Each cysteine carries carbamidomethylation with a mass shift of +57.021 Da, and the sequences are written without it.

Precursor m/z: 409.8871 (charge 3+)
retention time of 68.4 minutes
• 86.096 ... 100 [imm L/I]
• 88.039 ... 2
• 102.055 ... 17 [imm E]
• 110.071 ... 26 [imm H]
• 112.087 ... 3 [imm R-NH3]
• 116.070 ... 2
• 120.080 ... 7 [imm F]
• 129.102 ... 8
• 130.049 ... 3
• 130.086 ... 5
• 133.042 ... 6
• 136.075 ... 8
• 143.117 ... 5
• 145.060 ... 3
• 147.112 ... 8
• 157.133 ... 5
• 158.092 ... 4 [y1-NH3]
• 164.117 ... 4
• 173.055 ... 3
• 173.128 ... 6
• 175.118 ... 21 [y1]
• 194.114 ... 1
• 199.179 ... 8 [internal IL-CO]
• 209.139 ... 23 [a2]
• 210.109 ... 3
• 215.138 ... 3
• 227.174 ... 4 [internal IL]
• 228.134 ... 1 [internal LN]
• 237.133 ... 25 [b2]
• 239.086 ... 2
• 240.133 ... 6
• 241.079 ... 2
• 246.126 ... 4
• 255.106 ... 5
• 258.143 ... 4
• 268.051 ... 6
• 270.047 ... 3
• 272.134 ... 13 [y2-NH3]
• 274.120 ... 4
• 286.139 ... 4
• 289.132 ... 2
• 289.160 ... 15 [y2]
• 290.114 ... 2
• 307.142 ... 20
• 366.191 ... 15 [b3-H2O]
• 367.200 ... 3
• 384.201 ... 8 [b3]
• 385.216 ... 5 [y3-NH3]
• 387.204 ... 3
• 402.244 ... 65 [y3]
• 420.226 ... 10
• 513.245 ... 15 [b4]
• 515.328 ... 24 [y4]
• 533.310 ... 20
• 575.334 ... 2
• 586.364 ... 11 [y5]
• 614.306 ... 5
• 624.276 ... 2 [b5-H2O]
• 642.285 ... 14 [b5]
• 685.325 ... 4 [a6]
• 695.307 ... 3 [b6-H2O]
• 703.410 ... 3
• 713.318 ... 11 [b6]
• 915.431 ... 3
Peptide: HVFEEAILNR
Confidence in the match: 0.99
Intensity explained: 70%; Bonds covered: 8 of 9; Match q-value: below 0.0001; Protein match: ABCC9 (MEDL_63828, A0A8S3VBW3); Protein's organism: Mytilus edulis; Observed mass: 1226.639 Da; Stretches of unproven order: H1-V2

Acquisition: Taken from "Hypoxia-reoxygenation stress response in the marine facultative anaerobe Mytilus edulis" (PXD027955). In terms of species, the sample is from Mytilus edulis. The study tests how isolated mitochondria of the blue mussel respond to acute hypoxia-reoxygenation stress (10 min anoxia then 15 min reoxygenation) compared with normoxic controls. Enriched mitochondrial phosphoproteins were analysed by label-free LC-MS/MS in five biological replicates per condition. Experimental condition: material: digestive gland mitochondria; extract: phosphoprotein enrichment; treatment: normoxic control. The protease used was trypsin. The spectra were recorded on Q Exactive.